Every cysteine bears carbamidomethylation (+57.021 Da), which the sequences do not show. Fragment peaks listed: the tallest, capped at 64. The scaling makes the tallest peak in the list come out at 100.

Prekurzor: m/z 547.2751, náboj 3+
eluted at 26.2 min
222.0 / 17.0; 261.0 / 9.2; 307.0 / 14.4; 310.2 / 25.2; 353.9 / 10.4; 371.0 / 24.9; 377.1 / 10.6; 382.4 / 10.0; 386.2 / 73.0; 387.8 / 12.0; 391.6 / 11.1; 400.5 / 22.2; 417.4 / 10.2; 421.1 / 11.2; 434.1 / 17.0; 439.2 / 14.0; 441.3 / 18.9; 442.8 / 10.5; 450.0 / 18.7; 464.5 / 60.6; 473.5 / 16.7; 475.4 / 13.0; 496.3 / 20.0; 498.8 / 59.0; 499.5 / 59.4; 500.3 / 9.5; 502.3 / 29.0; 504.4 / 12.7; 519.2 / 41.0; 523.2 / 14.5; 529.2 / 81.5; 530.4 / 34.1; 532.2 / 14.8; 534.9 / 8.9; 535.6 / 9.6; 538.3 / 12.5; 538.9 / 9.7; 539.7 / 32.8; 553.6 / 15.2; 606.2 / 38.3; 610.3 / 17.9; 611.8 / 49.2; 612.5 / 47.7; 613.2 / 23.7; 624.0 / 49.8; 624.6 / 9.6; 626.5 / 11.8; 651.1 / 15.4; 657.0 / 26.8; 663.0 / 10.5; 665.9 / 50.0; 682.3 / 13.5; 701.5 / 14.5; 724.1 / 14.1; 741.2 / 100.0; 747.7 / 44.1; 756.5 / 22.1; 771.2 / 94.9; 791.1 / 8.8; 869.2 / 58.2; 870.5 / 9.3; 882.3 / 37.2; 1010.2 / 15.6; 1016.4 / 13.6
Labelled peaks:
y2 310.2
y3 439.2
y5 624.0
y6 771.2
y7++ 450.0
b5 612.5
b6 741.2
b6++ 371.0
b7 869.2
b8 1016.4
b11++ 665.9
b12++ 747.7
y3-H2O 421.1
y6++ or b3 386.2
ID: RNDLIEQFGKEM[Dioxidation]K (0.90)
Calculated monoisotopic mass: 1638.8036 Da; Mass error: -0.1 ppm; Explained intensity: 37%; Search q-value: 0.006; Source protein: Aldehyde-alcohol dehydrogenase (C8U37_1337, A0A2T5I843); Taxon: Trichococcus patagoniensis

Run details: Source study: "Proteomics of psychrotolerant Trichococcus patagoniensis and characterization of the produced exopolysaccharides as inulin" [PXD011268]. Source organism: Trichococcus patagoniensis. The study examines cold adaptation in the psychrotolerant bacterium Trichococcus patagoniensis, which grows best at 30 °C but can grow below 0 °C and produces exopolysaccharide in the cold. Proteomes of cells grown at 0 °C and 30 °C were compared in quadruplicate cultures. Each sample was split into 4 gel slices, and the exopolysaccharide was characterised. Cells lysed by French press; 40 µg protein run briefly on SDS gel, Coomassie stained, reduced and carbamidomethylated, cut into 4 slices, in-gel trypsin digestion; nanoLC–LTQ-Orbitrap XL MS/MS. The sample: strain: DSM 18806T; material: cells; treatment: growth at 30 °C; extract: French press lysate, in-gel tryptic digest; fraction: gel slice a. The sample was digested using trypsin. The spectra were recorded with CID fragmentation. Fragment masses are of low resolution, good to about 0.5 m/z.